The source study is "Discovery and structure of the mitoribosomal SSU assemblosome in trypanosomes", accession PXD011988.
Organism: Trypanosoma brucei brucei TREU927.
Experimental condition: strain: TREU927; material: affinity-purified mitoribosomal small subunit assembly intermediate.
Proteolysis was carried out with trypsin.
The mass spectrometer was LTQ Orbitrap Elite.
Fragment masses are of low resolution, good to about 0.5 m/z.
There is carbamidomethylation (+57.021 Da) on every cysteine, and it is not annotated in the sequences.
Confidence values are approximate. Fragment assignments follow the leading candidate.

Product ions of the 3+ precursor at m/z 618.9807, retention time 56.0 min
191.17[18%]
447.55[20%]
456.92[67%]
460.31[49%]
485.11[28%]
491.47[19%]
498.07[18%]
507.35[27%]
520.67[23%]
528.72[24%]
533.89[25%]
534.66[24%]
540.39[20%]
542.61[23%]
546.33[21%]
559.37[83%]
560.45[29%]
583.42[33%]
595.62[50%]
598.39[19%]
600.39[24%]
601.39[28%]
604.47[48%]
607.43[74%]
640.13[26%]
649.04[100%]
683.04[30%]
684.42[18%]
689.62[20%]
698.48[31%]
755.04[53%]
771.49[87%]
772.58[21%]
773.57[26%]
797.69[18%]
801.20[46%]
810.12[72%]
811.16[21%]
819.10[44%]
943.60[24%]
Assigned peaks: y(5) (559.37), y(7) +PD (771.49), y(9) +TA (943.60), y(14)++ (755.04), y(15)++ +Q (819.10), b(8)++ (456.92), b(9)++ +T (507.35), b(12)++ +APD (649.04), b(15)++ +VVV (797.69), b(10)-H2O++ (533.89), a(2) (191.17), y(4) or b(4) (460.31), y(13)-H2O++ or b(13)-H2O++ (689.62), b(13)++ or y(13)++ (698.48), y(5) iso1 (560.45), y(7) iso1 (772.58)
Assignment: AFQLLVSDTAPDVVVSR + a calcium ion in place of two protons (+37.947 Da) (site open)
Reliability: 0.40
Alternatives: none of these (0.60)